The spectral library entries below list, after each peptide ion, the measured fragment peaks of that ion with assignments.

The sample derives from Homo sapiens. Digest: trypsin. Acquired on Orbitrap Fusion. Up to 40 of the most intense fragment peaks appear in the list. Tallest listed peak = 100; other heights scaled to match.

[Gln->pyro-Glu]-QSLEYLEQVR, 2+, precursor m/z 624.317
* 120.081,"7"
* 120.170,"4"
* 129.102,"5"
* 134.241,"4"
* 136.076,"10" <imm. Y>
* 143.922,"4"
* 146.532,"4"
* 157.132,"5"
* 173.493,"100"
* 173.504,"13"
* 175.119,"16" <y1>
* 185.129,"5"
* 199.181,"8"
* 227.176,"11"
* 243.135,"25" <internal-LE>
* 266.153,"11"
* 274.189,"6" <y2>
* 294.149,"9" <b3-H2O>
* 311.950,"6"
* 312.157,"18" <b3>
* 347.738,"5"
* 385.222,"8" <y3-NH3>
* 396.938,"5"
* 402.248,"15" <y3>
* 406.199,"6" <internal-LEY>
* 441.201,"21" <b4>
* 482.886,"8"
* 482.968,"6"
* 531.292,"54" <y4>
* 644.378,"46" <y5>
* 769.486,"7"
* 807.442,"49" <y6>
* 936.484,"14" <y7>
* 1089.245,"7"
Assignment confidence: 99%

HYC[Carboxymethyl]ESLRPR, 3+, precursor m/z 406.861
* 110.071,"80" <imm. H>
* 112.087,"6" <imm. R-NH3>
* 120.081,"14"
* 129.102,"19"
* 130.086,"12"
* 136.076,"42" <imm. Y>
* 147.113,"25"
* 158.093,"11" <y1-NH3>
* 166.050,"11"
* 175.119,"49" <y1>
* 183.077,"27"
* 200.104,"23"
* 233.166,"15"
* 270.068,"11"
* 272.173,"14" <y2>
* 273.136,"13" <a2>
* 294.183,"15"
* 297.092,"11"
* 301.131,"10" <b2>
* 314.699,"10" <y5^2+>
* 321.158,"10"
* 338.185,"20"
* 362.185,"17"
* 379.274,"8"
* 389.252,"6"
* 411.250,"9" <y3-NH3>
* 443.264,"8"
* 459.730,"18" <y7^2+>
* 485.255,"37"
* 500.283,"6"
* 524.334,"6" <y4-NH3>
* 541.264,"62" <y8^2+>
* 595.303,"15"
* 596.292,"22"
* 611.369,"9" <y5-NH3>
* 613.314,"100"
* 644.377,"6"
* 707.320,"6"
* 724.347,"36"
* 901.425,"8" <y7-NH3>
Assignment confidence: 99%